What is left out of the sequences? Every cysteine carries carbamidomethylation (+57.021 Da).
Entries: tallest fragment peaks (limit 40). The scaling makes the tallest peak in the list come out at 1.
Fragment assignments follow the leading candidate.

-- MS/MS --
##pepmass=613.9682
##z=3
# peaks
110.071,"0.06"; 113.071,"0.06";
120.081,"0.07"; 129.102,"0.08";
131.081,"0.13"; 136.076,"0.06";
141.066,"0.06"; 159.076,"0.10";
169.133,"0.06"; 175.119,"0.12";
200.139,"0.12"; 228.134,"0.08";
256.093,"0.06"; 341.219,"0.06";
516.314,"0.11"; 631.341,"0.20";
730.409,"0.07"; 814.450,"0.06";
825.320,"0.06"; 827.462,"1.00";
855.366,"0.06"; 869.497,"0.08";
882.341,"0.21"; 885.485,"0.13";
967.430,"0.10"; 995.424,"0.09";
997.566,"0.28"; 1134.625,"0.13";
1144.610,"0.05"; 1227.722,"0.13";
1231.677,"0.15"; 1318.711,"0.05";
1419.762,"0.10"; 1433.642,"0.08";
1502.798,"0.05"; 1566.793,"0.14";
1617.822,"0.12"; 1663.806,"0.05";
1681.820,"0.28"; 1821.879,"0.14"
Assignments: immonium H 110.07, a(2) 131.08, b(2)-H2O 141.07, b(2) 159.08, y(1) 175.12, b(3)-H2O 256.09, y(4) 516.31, y(5) 631.34, y(6) 730.41, b(8)-H2O 825.32, y(7) 827.46, b(9)-H2O 882.34, b(10)-H2O 995.42, y(9) 997.57, y(10) 1134.63, y(11) 1231.68, y(12) 1318.71, y(13) 1419.76, y(14)-CH4SO 1502.80, y(14) 1566.79, y(15)-CH4SO 1617.82, y(15)-H2O 1663.81, y(15) 1681.82
Assignment: GTDM[Oxidation]TSPHGIPVDLLDR
Match confidence: 0.99
Share of listed intensity explained: 72%; Cleavages seen: 12 of 16; Measured neutral mass: 1838.883 Da

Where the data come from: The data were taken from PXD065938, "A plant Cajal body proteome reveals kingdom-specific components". Material from Nicotiana benthamiana was analysed. Digestion protease: trypsin. Where isotope peaks gave a fragment's charge, it was converted to its singly charged m/z.